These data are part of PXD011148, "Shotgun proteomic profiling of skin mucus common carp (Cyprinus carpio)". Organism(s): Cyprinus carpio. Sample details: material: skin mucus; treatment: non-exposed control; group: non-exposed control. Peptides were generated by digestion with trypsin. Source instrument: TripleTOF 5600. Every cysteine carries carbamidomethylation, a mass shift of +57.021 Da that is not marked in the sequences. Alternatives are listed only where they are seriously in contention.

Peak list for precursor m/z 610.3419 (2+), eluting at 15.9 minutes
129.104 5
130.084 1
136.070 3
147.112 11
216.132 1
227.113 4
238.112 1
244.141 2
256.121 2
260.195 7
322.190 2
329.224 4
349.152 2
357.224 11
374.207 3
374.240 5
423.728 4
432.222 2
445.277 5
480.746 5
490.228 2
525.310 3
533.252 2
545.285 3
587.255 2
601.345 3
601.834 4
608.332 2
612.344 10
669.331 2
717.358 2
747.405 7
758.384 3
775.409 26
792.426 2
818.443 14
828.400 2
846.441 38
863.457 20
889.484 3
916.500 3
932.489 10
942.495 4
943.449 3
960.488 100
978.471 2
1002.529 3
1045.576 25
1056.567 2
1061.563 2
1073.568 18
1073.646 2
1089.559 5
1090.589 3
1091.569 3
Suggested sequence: LSRPASYANIK (firm, 99%)
PTMs: none
Elemental formula: C54H90N16O16
Calculated monoisotopic mass: 1218.6721 Da
Bonds covered: 7 of 10
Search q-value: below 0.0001
Precursor neutral mass: 1218.669 Da
Stretches of unproven order: L1-R3, P4-A5
Explained peaks:
- b9, 960.488
- b8, 846.441
- b7, 775.409
- a10, 1045.576
- y8, 863.457
- b10, 1073.568
- a8, 818.443
- b3, 357.224
- y1, 147.112
- a9, 932.489
- b6, 612.344
- y2, 260.195
- b9++, 480.746
- y10-NH3, 1089.559
- y3, 374.240
- y4, 445.277
- parent-NH3++, 601.834
- b9-H2O, 942.495
- a3, 329.224
- b8++, 423.728
- parent-H2O++, 601.345
- b5, 525.310
- y9-NH3, 1002.529
- b9-NH3, 943.449
- b7-NH3, 758.384
- y10-NH3++, 545.285
- y5, 608.332
- internal-SR, 244.141
- internal-PASYA, 490.228
- y1-NH3, 130.084